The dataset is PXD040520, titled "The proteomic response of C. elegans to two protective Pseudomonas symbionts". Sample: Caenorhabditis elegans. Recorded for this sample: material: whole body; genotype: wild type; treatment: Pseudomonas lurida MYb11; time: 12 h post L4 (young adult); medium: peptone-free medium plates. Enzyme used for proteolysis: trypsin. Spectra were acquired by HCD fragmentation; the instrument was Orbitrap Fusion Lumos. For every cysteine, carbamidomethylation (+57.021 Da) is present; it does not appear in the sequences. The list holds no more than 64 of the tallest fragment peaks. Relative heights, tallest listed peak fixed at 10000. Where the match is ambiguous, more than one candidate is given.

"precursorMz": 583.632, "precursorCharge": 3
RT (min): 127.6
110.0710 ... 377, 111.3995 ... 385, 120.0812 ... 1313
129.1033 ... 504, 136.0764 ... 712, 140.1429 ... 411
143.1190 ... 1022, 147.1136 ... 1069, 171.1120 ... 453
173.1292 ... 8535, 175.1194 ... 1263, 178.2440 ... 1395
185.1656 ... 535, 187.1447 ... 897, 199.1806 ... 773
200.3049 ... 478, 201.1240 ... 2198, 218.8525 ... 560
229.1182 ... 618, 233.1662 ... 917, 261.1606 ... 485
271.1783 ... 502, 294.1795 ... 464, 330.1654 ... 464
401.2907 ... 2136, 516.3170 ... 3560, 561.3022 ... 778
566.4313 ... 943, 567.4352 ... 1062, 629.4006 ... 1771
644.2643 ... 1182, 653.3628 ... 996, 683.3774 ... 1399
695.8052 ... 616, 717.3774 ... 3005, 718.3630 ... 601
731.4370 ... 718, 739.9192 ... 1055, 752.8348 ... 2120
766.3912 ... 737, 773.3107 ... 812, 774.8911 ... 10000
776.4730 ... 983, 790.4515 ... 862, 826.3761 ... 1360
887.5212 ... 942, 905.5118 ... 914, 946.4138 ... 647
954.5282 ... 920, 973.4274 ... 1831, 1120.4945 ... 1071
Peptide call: SIDERQDEFIDLLR
Est. probability: 0.99
Calculated mass: 1747.8741 Da
Protein match: Peptidase M20 dimerisation domain-containing protein (CELE_Y71H2AM.11, Q9BL46)
Taxon: Caenorhabditis elegans
Measured neutral mass: 1747.874 Da
Order not fixed by the main ion series: S1-I2, E4-D7
Identified fragments:
m/z 120.0812: imm(F)
m/z 173.1292: a(2)
m/z 175.1194: y(1)
m/z 201.1240: b(2)
m/z 229.1182: internal ID
m/z 233.1662: internal FI-CO
m/z 261.1606: internal FI
m/z 271.1783: y(2)-NH3
m/z 401.2907: y(3)
m/z 516.3170: y(4)
m/z 629.4006: y(5)
m/z 717.3774: y(11)²⁺
m/z 774.8911: y(12)²⁺
m/z 776.4730: y(6)
m/z 826.3761: b(7)-H2O
m/z 905.5118: y(7)
m/z 973.4274: b(8)
m/z 1120.4945: b(9)